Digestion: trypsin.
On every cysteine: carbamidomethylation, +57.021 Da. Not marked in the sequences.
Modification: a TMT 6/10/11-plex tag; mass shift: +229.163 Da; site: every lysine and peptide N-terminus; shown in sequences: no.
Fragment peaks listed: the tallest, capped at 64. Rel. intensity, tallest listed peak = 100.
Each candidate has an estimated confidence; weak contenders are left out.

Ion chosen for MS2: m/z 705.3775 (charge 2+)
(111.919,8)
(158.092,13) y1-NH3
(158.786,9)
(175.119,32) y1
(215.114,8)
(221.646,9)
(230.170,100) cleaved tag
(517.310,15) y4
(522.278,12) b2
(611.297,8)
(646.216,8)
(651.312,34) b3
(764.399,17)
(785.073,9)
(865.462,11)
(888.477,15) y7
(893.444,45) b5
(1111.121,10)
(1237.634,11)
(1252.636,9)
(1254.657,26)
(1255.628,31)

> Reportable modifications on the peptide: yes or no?
Modifications to report: none.

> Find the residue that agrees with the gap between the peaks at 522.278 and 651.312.
The match is glutamate (E): gap 129.034, residue mass 129.043.

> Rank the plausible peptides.
YEEELTQLR
Conf.: 0.95

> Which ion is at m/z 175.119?
At m/z 175.119: y1, corresponding to the last residue (R), charge 1+.

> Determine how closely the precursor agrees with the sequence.
The expected m/z is 705.3773, making the error +0.2 ppm.